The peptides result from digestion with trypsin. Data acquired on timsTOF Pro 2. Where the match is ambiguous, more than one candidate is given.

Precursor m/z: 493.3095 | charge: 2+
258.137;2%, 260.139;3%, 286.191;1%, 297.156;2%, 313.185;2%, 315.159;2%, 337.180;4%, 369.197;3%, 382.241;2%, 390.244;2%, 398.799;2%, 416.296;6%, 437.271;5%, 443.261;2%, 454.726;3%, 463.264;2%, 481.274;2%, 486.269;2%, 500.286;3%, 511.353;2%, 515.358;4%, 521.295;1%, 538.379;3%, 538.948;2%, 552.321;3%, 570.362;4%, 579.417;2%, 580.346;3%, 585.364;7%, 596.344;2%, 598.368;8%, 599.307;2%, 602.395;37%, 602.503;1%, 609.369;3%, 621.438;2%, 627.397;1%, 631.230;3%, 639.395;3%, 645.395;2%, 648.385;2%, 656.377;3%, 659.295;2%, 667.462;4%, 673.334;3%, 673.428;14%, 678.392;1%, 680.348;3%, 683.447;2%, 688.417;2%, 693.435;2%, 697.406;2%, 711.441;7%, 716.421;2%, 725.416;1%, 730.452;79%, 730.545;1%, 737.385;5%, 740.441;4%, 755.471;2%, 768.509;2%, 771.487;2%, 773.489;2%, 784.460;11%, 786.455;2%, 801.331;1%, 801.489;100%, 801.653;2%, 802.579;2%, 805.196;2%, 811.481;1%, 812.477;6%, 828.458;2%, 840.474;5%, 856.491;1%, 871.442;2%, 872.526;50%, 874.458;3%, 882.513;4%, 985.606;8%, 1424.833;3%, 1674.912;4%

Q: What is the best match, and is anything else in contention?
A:
  LAAGASVLKR (near certain)

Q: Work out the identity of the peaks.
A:
  313.185 b4
  416.296 y3
  515.358 y4
  585.364 y5-17
  602.395 y5
  673.428 y6
  730.452 y7
  784.460 y8-17
  801.489 y8
  872.526 y9
  985.606 p

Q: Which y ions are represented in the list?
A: y3, y4, y5, y6, y7, y8 and y9.

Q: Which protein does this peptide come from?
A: Bargin (BARGIN, Q6ZT62), residues 321 to 330 (shared; other genes: 1).

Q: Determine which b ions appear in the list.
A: b4.

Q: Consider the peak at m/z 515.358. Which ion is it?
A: m/z 515.358 is due to y4, that is, the last 4 residues (VLKR), charge 1+.